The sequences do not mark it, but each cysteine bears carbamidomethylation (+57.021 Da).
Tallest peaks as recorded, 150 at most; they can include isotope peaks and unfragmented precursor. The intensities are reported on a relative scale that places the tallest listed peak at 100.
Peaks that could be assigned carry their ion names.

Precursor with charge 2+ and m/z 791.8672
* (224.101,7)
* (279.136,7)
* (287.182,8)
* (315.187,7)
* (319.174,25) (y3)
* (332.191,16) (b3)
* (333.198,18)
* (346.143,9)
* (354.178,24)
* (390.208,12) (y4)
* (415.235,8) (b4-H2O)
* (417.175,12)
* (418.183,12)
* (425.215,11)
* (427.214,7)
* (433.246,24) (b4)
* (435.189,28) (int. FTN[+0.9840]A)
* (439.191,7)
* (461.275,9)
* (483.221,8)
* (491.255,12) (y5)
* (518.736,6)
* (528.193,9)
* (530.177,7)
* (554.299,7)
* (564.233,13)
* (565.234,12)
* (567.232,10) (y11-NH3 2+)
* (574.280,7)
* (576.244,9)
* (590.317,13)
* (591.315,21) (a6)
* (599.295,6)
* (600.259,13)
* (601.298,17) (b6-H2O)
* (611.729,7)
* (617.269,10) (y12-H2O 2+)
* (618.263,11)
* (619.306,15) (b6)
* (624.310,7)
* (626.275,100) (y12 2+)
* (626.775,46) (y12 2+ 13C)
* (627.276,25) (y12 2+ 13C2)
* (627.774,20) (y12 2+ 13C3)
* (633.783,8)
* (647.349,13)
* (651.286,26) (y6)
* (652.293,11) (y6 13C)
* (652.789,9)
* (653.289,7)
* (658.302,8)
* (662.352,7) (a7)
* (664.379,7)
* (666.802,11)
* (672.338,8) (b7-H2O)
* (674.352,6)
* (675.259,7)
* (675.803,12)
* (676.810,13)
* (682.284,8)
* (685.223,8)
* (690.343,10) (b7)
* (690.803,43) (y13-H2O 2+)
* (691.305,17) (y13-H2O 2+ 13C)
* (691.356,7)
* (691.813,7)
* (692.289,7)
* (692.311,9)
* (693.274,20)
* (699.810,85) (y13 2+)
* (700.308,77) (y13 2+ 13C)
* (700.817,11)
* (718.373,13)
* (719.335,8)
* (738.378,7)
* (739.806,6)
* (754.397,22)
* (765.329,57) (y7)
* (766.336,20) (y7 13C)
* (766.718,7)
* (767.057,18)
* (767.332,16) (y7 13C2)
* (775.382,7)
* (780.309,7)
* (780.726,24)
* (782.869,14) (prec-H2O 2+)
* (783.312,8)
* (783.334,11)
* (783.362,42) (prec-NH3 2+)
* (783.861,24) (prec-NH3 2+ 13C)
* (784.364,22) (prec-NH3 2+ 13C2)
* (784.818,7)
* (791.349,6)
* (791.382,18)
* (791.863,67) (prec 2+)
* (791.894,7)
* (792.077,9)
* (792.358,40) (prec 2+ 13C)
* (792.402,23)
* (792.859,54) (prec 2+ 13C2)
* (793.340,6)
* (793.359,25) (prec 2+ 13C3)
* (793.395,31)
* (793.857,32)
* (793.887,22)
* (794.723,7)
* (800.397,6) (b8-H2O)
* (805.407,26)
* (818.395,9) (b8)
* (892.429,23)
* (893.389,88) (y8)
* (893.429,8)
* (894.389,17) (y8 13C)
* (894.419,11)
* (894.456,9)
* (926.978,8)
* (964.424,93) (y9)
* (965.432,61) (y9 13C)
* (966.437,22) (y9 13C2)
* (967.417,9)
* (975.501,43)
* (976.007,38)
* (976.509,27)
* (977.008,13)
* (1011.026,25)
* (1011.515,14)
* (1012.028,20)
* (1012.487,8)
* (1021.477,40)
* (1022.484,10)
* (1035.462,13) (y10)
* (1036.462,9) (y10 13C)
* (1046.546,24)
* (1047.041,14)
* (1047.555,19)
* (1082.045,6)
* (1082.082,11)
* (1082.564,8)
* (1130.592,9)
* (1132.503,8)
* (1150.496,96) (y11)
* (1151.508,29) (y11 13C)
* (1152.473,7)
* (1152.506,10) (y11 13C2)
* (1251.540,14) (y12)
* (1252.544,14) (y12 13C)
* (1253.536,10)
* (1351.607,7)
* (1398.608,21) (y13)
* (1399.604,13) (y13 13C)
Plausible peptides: {"AIFTN[+0.9840]AAQNCTAGSR": 0.99}
Modifications: deamidation on N5 | Monoisotopic mass: 1581.7206 Da | Precursor error: -0.4 ppm | Share of listed intensity explained: 56% | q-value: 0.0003 | Precursor neutral mass: 1581.720 Da | Residues whose order the peaks leave open: A1-I2, G13-R15

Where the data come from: The sample was prepared from Adineta vaga. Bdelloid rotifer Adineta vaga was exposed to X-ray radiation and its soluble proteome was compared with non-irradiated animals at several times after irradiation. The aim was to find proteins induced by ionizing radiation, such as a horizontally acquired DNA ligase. Experimental condition: material: whole animal soluble protein extract. Proteolysis was carried out with trypsin. For these measurements the instrument was timsTOF Pro.